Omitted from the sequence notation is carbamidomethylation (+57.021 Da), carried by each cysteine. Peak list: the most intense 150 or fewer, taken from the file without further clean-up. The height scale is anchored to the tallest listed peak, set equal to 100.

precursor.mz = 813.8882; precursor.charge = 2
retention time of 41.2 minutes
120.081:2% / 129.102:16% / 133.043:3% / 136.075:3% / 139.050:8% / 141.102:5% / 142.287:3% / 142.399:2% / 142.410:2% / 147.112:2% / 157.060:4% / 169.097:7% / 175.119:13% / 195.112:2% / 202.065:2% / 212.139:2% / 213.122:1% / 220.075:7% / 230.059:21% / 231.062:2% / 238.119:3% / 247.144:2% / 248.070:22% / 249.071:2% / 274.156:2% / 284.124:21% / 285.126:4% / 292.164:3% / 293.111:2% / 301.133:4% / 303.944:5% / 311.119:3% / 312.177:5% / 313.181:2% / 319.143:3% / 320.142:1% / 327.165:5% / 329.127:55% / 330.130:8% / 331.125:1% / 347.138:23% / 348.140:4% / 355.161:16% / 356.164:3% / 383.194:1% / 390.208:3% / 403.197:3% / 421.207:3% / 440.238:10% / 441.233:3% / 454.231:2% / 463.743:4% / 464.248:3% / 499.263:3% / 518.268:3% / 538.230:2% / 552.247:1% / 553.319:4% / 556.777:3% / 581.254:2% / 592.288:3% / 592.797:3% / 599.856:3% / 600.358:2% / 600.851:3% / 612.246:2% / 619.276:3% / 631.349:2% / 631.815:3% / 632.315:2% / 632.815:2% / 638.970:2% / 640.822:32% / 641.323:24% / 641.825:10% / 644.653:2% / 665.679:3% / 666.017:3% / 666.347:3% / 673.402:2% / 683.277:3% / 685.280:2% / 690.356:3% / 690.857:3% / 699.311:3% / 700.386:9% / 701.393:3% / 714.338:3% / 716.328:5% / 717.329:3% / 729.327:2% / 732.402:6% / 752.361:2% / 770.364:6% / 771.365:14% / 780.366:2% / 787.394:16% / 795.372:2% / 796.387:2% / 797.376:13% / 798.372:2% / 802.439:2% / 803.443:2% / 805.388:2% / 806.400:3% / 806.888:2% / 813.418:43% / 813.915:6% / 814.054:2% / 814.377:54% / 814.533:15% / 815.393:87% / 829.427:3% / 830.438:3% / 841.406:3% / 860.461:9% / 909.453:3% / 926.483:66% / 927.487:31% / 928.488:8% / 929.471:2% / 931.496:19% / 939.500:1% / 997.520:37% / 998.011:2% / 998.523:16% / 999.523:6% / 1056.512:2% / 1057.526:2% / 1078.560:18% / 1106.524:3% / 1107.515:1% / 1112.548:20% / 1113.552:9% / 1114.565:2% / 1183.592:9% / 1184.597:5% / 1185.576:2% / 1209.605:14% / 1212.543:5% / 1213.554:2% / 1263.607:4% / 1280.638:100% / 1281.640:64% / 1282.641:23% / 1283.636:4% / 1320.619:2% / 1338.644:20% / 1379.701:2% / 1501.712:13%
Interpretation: CSVPADAPEFIQHR [near certain, 99%]
Mods: only the fixed ones
Formula: C70H107N21O22S
Theoretical neutral mass: 1625.7620 Da
Precursor error: -0.1 ppm
Protein: Nebulin (Neb, A0A571BF58)
Position in protein: 779-792
Species: Mus musculus
Order not fixed by the main ion series: C1-S2
Annotated peaks: 175.119 (y_1), 312.177 (y_2), 440.238 (y_3), 553.319 (y_4), 700.386 (y_5), 829.427 (y_6), 926.483 (y_7), 463.743 (y_7 2+), 997.520 (y_8), 499.263 (y_8 2+), 1112.548 (y_9), 556.777 (y_9 2+), 1183.592 (y_10), 592.288 (y_10 2+), 1280.638 (y_11), 640.822 (y_11 2+), 1379.701 (y_12), 690.356 (y_12 2+), 248.070 (b_2), 347.138 (b_3), 909.453 (y_7-NH3), 1263.607 (y_11-NH3), 631.815 (y_11-H2O 2+), 230.059 (b_2-H2O), 329.127 (b_3-H2O), 612.246 (b_6-H2O), 683.277 (b_7-H2O), 133.043 (a_1), 220.075 (a_2), 319.143 (a_3), 141.102 (PA-CO internal), 169.097 (PA internal), 284.124 (PAD internal), 355.161 (PADA internal), 383.194 (VPAD internal), 581.254 (PADAPE internal), 120.081 (imm. F), 231.062 (b_2-H2O isotope), 249.071 (b_2 isotope), 285.126 (PAD internal isotope), 313.181 (y_2 isotope), 330.130 (b_3-H2O isotope), 348.140 (b_3 isotope), 356.164 (PADA internal isotope), 464.248 (y_7 2+ isotope), 632.315 (y_11-H2O 2+ isotope), 632.815 (y_11-H2O 2+ 2nd isotope), 641.323 (y_11 2+ isotope), 641.825 (y_11 2+ 2nd isotope), 690.857 (y_12 2+ isotope), 701.393 (y_5 isotope), 927.487 (y_7 isotope), 928.488 (y_7 2nd isotope), 998.523 (y_8 isotope), 999.523 (y_8 2nd isotope), 1113.552 (y_9 isotope), 1114.565 (y_9 2nd isotope), 1184.597 (y_10 isotope), 1281.640 (y_11 isotope), 1282.641 (y_11 2nd isotope), 1283.636 (y_11 3rd isotope)

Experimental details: The sample material stems from Mus musculus. The proteins had been digested by trypsin. Instrument: Q Exactive HF (fragmentation by HCD).